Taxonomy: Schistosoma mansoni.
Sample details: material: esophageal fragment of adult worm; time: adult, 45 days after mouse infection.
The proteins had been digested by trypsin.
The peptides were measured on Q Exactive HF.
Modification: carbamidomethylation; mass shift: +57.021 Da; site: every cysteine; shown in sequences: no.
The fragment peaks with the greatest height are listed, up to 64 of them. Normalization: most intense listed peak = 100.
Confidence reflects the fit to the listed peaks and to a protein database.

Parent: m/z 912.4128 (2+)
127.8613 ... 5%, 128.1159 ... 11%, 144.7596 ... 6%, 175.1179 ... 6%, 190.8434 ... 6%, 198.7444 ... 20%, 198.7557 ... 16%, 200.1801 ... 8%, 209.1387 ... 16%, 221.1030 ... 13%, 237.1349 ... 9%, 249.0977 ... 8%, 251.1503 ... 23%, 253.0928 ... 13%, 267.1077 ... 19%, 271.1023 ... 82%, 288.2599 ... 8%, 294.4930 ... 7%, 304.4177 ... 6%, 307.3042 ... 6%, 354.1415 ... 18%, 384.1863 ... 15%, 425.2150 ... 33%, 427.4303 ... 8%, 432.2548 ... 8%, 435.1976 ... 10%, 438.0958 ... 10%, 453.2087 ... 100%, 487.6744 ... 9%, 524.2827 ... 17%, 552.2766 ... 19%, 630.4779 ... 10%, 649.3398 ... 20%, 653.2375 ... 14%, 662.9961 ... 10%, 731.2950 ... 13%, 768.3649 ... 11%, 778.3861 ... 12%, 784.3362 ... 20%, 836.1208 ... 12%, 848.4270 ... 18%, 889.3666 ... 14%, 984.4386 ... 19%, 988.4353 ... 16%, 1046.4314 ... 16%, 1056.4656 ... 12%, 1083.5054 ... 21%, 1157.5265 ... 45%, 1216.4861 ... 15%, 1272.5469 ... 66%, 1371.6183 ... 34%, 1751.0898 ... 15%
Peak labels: 271.1023: y2 +HD; 384.1863: y3 +L; 649.3398: y5 +HK; 778.3861: y6 +E; 1056.4656: y8 +YD; 1157.5265: y9 +T; 1272.5469: y10 +D; 1371.6183: y11 +V; 453.2087: b4; 552.2766: b5 +V; 768.3649: b7 +DT; 1046.4314: b9 +YD; 253.0928: y2-H2O; 435.1976: b4-H2O; 425.2150: a4; 524.2827: a5; 209.1387: internal HV-CO; 237.1349: internal HV; 249.0977: internal EH-H2O; 251.1503: internal LH; 267.1077: internal EH; 354.1415: internal SEH
What it could be:
  VSEHVDTYDEHKLHD (firm)
Modifications: none | Chemical formula: C78H114N22O29 | Calculated monoisotopic mass: 1822.8122 Da | Error: -0.6 ppm | Backbone bonds with an ion: 8 of 14 | Protein: SmKK7 (G4VTQ0) | Position in protein: 65-79 | Organism: Schistosoma mansoni | Neutral mass: 1822.811 Da | Residues whose order the peaks leave open: V1-H4, Y8-D9, H11-K12, H14-D15